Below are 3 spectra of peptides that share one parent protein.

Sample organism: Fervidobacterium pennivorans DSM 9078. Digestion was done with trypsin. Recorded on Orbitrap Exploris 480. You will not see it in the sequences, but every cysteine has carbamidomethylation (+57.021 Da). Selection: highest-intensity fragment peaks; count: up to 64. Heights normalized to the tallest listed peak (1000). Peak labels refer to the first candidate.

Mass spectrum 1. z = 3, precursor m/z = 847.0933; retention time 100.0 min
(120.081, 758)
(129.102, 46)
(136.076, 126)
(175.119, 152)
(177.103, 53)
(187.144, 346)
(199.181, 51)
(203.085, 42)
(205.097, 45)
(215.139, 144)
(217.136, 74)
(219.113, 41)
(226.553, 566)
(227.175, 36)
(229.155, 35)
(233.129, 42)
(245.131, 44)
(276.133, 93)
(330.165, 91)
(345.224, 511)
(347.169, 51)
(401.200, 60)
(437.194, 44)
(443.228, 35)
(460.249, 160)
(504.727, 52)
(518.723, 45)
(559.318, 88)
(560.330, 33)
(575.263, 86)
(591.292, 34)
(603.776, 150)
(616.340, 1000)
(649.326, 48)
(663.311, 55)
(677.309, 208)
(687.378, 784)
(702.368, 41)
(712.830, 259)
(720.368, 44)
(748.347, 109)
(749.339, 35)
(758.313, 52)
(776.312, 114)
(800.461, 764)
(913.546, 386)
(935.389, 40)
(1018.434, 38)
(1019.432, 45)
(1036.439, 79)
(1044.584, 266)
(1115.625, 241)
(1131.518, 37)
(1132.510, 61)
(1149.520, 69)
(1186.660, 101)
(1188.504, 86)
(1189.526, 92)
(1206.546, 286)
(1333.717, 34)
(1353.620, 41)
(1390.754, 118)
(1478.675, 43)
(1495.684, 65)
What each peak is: 175.119 = y1 | 345.224 = y3 | 460.249 = y4 | 559.318 = y5 | 616.340 = y6 | 687.378 = y7 | 800.461 = y8 | 913.546 = y9 | 1044.584 = y10 | 1115.625 = y11 | 1186.660 = y12 | 1333.717 = y13 | 1390.754 = y14 | 215.139 = b2 | 330.165 = b3 | 401.200 = b4 | 1036.439 = b9 | 1149.520 = b10 | 1206.546 = b11 | 1353.620 = b12 | 1495.684 = b14 | 443.228 = y4-NH3 | 758.313 = b7-H2O | 1018.434 = b9-H2O | 1131.518 = b10-H2O | 1189.526 = b11-NH3 | 187.144 = a2 | 177.103 = internal-GF-CO | 199.181 = internal-IL-CO | 203.085 = internal-AM | 205.097 = internal-GF | 217.136 = internal-MI-CO | 219.113 = internal-FA | 227.175 = internal-IL | 245.131 = internal-MI | 276.133 = internal-GFA | 347.169 = internal-GFAA | 120.081 = Imm-F | 136.076 = Imm-Y | 1019.432 = b9-H2O iso1
Peptide: TIDATCNPYLGFAAMILAGVDGIR
ID confidence: 0.99
Runners-up: -

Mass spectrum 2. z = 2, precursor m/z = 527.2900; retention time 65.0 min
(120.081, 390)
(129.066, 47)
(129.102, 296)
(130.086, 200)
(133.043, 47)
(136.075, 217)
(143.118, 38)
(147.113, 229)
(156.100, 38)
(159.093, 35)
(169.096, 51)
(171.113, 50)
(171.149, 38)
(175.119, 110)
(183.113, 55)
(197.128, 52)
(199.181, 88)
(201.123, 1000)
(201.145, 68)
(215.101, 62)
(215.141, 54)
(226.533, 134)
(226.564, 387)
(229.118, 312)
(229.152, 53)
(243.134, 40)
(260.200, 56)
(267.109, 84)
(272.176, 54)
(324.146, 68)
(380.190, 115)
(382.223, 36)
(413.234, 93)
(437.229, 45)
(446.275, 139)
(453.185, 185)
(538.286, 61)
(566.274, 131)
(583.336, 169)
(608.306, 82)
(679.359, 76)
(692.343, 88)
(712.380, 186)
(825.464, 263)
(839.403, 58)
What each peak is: 147.113 = y1 | 260.200 = y2 | 446.275 = y3 | 583.336 = y4 | 712.380 = y5 | 825.464 = y6 | 413.234 = y6^2 | 229.118 = b2 | 608.306 = b5 | 129.102 = y1-H2O | 130.086 = y1-NH3 | 201.123 = a2 | 215.141 = internal-IE-CO | 243.134 = internal-IE | 267.109 = internal-EH | 324.146 = internal-HW | 437.229 = internal-HWI | 566.274 = internal-IEHW | 159.093 = Imm-W
Peptide: DLIEHWIK
ID confidence: 0.99
Runners-up: -

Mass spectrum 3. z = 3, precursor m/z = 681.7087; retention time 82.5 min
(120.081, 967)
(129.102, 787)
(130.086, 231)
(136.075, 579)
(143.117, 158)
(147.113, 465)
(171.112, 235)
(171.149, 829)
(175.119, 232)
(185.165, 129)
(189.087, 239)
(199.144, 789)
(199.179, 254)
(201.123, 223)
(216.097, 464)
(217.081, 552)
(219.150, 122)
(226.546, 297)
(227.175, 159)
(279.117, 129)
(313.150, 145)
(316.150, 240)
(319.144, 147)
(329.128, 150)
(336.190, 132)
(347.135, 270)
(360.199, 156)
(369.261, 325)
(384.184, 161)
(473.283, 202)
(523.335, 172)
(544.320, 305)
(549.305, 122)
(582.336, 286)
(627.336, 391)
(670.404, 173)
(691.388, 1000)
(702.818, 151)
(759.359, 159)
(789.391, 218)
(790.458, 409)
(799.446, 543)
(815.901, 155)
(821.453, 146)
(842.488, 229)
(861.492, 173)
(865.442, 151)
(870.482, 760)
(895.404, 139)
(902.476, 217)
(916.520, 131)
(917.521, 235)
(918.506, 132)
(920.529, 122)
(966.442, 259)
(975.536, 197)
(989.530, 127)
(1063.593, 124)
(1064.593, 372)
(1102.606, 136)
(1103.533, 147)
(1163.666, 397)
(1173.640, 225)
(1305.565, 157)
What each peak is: 175.119 = y1 | 360.199 = y3 | 473.283 = y4 | 544.320 = y5 | 691.388 = y6 | 790.458 = y7 | 861.492 = y8 | 975.536 = y9 | 1173.640 = y11 | 369.261 = b3 | 523.335 = b5 | 670.404 = b6 | 799.446 = b7 | 870.482 = b8 | 627.336 = b12^2 | 842.488 = a8 | 313.150 = internal-PTN | 384.184 = internal-APTN | 120.081 = Imm-F
Peptide: RLVPGFEAPTNAVFALANR
ID confidence: 0.99
Runners-up: -

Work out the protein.
Glutamine synthetase, type I (Ferpe_1870, H9UEH6).

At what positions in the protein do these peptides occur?
RLVPGFEAPTNAVFALANR (313-331), TIDATCNPYLGFAAMILAGVDGIR (353-376), DLIEHWIK (425-432).

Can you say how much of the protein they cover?
Coverage by residue: 51 of 456 (11%).